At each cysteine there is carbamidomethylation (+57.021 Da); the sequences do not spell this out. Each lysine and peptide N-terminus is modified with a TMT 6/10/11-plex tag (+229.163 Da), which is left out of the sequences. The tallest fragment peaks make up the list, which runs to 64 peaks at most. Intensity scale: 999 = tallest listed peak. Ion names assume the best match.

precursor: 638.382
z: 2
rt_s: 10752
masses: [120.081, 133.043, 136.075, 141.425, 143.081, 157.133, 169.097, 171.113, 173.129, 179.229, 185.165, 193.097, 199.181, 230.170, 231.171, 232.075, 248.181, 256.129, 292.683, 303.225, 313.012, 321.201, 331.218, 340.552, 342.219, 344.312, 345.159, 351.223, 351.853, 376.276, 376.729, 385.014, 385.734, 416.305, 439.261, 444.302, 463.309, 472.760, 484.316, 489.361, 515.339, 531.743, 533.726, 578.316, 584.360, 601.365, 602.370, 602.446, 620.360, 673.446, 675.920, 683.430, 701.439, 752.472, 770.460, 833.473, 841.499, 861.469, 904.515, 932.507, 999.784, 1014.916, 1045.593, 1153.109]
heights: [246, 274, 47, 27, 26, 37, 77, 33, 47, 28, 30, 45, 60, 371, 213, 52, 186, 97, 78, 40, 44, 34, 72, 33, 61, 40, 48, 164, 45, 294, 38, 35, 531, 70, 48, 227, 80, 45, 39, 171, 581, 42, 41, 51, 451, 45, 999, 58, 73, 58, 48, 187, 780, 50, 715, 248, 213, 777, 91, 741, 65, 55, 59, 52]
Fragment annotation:
231.17 → y2+
331.22 → b1+
444.30 → b2+
515.34 → b3+
602.37 → b4+
701.44 → b5+
861.47 → b6+
932.51 → b7+
1045.59 → b8+
584.36 → b4-H2O+
683.43 → b5-H2O+
303.23 → a1+
416.31 → a2+
673.45 → a5+
833.47 → a6+
904.52 → a7+
232.08 → int CA
345.16 → int CAL
133.04 → imm C(cam)
230.17 → whole tag
Proposed peptide: TLASVCALLV
Estimated confidence: 99%
Modified residues: only the fixed ones | Molecular formula: C54[13C]4H103N12[15N]O16S | Theoretical neutral mass: 1274.7471 Da | Matched intensity: 60% | Bond coverage: 8 of 9 | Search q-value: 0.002 | Protein match: Microtubule-associated protein 1S (MAP1S, Q66K74) | Cleavage: one end was not made by the enzyme

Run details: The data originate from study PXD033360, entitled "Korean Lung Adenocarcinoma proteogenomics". Sample organism: Homo sapiens. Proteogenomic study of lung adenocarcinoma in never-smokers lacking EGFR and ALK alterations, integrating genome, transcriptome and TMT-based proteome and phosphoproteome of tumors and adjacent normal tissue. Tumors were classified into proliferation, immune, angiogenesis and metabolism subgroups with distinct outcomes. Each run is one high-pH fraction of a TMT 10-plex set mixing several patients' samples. Conditions of this sample: material: lung tissue; clinical group: never-smoker lung adenocarcinoma without EGFR or ALK alteration; extract: tryptic peptides, high-pH reversed-phase fraction, global proteome; fraction: 20. Proteolysis was carried out with trypsin. The peptide ions were fragmented by HCD; the mass spectrometer was Q Exactive.